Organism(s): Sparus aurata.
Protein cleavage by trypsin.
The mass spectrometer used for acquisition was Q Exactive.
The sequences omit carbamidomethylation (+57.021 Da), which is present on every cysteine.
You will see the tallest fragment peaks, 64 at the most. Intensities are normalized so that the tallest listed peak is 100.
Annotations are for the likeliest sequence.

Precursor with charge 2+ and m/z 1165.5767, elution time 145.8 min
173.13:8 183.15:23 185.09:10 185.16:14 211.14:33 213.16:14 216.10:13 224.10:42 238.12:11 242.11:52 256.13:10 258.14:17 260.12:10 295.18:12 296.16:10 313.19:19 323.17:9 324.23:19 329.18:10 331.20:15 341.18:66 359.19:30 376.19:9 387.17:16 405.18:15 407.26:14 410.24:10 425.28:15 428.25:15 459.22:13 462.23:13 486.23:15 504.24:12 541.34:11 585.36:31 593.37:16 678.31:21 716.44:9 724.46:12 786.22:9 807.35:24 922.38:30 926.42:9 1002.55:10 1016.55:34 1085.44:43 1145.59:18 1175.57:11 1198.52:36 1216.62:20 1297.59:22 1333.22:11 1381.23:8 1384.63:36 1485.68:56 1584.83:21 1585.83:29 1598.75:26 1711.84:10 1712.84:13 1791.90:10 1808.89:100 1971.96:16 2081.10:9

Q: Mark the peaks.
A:
ion	m/z
y3 +WEK	462.23
y5 +SE	678.31
y6 +E	807.35
y7 +D	922.38
y8 +Y	1085.44
y9 +L	1198.52
y10 +V	1297.59
y11 +S	1384.63
y12 +T	1485.68
y13 +L	1598.75
y14 +L	1711.84
y15 +P	1808.89
y16 +Y	1971.96
b3 +GTT	260.12
b4 +V	359.19
y2-H2O	258.14
b3-H2O	242.11
b4-H2O	341.18
b5-H2O	504.24
a4	331.20
int PL-CO	183.15
int VL-CO	185.16
int PL	211.14
int VL	213.16
int PLL	324.23
int PLLT	425.28
y14 M+1	1712.84

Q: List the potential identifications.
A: GTTVYPLLTSVLYDESEWEK
Confidence: 99%

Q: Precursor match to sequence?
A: Taking 1165.5756 as the calculated m/z, the error equals +1.0 ppm.

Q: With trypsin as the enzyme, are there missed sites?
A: Count: 0.

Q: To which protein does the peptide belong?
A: Uncharacterized protein (LOC115574502, A0A671X476), residues 400 to 419; the same sequence is also encoded elsewhere (other genes: 1).